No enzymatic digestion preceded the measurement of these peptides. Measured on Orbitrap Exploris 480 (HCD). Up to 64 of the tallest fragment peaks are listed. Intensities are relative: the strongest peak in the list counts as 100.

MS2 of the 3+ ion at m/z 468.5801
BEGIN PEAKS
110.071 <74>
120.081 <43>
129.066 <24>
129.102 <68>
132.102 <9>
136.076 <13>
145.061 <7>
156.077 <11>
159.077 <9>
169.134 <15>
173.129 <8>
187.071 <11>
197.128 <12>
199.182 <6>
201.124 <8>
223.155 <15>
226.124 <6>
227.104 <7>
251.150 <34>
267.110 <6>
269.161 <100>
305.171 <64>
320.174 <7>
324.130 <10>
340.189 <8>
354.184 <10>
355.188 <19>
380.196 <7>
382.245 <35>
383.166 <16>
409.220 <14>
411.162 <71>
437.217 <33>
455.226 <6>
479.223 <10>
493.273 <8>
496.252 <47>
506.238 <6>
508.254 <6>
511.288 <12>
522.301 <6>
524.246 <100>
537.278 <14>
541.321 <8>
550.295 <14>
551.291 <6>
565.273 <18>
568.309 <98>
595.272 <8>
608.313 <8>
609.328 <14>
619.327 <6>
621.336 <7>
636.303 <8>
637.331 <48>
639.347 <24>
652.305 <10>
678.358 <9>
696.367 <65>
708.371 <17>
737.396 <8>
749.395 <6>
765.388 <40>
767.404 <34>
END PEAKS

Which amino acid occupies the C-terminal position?
Leucine or isoleucine [L/I].

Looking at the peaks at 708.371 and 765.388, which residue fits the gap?
A difference of 57.017 is observed; it matches glycine (G), residue mass 57.021.

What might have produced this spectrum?
SGEHIIAGAGELHL
Posterior probability: 99%

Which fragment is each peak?
y(1) at 132.102 | y(2) at 269.161 | y(3) at 382.245 | y(4) at 511.288 | y(5) at 568.309 | y(6) at 639.347 | y(6)²⁺ at 320.174 | y(7) at 696.367 | y(8) at 767.404 | b(2) at 145.061 | b(4) at 411.162 | b(5) at 524.246 | b(6) at 637.331 | b(7) at 708.371 | b(8) at 765.388 | y(2)-H2O at 251.150 | y(4)-H2O at 493.273 | y(5)-H2O at 550.295 | y(6)-H2O at 621.336 | y(7)-H2O at 678.358 | y(8)-H2O at 749.395 | b(5)-H2O at 506.238 | a(4) at 383.166 | a(5) at 496.252 | a(8) at 737.396 | internal-AG at 129.066 | internal-GE-CO at 159.077 | internal-GE at 187.071 | internal-EH at 267.110 | internal-GEH at 324.130 | internal-EHI at 380.196 | internal-GEHI at 437.217 | H immonium at 110.071

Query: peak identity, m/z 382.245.
The peak at m/z 382.245 belongs to y(3), i.e. the last 3 residues (LHL), charge 1+.

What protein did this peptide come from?
Elongation factor 2 (EEF2, P13639, Homo sapiens), residues 541 to 554.

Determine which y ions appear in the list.
y1, y2, y3, y4, y5, y6, y7 and y8.